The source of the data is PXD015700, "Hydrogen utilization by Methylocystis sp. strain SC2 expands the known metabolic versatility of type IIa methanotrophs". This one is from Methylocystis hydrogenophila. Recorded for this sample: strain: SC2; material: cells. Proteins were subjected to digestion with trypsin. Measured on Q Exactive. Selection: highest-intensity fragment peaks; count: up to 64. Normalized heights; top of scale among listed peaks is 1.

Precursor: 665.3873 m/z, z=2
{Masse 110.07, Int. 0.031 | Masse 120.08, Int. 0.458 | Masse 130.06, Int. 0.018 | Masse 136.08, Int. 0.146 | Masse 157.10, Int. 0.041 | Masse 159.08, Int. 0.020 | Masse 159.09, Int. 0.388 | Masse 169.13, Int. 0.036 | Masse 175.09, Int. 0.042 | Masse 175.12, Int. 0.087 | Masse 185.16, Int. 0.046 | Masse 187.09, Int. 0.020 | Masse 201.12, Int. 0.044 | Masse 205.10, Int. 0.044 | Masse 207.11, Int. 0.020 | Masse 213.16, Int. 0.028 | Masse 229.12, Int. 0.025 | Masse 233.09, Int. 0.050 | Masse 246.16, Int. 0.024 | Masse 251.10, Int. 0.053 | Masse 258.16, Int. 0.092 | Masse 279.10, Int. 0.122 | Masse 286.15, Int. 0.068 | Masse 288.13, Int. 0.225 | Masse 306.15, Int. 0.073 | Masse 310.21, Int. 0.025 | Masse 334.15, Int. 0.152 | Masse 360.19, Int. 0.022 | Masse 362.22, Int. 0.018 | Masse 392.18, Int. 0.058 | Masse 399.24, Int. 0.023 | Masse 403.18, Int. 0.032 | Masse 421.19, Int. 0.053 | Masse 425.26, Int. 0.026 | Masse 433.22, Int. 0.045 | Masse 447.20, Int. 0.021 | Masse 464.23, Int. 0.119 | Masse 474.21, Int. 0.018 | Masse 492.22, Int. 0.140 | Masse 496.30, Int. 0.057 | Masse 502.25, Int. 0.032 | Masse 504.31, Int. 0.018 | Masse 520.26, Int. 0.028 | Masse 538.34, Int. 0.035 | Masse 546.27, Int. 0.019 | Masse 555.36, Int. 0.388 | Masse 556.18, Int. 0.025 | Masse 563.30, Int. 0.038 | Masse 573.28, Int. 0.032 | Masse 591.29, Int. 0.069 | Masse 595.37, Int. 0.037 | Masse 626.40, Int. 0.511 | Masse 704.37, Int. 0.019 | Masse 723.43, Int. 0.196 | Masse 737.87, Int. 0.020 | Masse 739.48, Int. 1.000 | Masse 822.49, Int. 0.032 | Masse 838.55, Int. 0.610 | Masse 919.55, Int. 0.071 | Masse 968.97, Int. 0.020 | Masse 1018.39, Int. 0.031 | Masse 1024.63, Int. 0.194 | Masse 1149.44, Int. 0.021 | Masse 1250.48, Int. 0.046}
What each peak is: 175.12 -> y1 +R; 246.16 -> y2 +A; 555.36 -> y5 +PLV; 626.40 -> y6 +A; 739.48 -> y7 +L; 838.55 -> y8 +V; 1024.63 -> y9 +W; 159.08 -> b2 +AS; 492.22 -> b4 +FW; 591.29 -> b5 +V; 704.37 -> b6 +L; 538.34 -> y5-NH3; 504.31 -> y9-NH3²⁺; 288.13 -> b3-H2O; 474.21 -> b4-H2O; 573.28 -> b5-H2O; 464.23 -> a4; 563.30 -> a5; 185.16 -> int. VL-CO; 213.16 -> int. VL; 258.16 -> int. WV-CO; 286.15 -> int. WV; 310.21 -> int. PLV; 334.15 -> int. FW; 399.24 -> int. WVL; 403.18 -> int. SFW-H2O; 421.19 -> int. SFW; 433.22 -> int. FWV; 520.26 -> int. SFWV; 120.08 -> immonium F; 159.09 -> immonium W
Matches:
  ASFWVLAPLVAR, near certain
PTMs: none
Chemical formula: C65H100N16O14
Monoisotopic mass: 1328.7605 Da
Matched intensity: 77%
Backbone bonds with an ion: 8 of 11
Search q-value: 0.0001
Precursor neutral mass: 1328.760 Da
Stretches of unproven order: A1-S2, P8-V10
Probably co-isolated: YDLVTMFDSLHDMGDPVGAVAHIR (4+, m/z 665.57): 279.10 -> b2; 392.18 -> b3; 425.26 -> y3; 496.30 -> y4; 595.37 -> y5; 723.43 -> y7; 822.49 -> y8; 919.55 -> y9